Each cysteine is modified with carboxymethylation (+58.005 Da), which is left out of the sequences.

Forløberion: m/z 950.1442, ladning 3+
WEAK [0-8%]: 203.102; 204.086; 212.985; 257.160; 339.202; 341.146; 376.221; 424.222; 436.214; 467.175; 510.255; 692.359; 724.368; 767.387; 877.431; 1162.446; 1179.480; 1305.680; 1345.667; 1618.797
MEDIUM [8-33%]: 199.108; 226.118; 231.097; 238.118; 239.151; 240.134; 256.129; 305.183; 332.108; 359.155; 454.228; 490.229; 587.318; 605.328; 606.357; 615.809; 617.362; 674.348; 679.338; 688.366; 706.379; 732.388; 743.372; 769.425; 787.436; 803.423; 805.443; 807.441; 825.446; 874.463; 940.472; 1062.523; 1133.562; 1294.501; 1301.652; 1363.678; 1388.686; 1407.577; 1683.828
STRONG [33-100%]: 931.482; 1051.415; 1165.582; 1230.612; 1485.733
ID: unidentified

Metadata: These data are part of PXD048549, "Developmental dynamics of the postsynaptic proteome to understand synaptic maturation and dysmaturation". The study covers Callithrix jacchus and Mus musculus. Postsynaptic density purified by differential and sucrose gradient centrifugation; reduction, carboxymethylation, desalting, trypsin digestion; nano-LC C18 250 min gradient on Q Exactive HF-X, positive mode, top-10 data-dependent acquisition, label-free quantification. The enzyme used for digestion was trypsin. The instrument was Q Exactive HF-X, and the fragmentation method was HCD.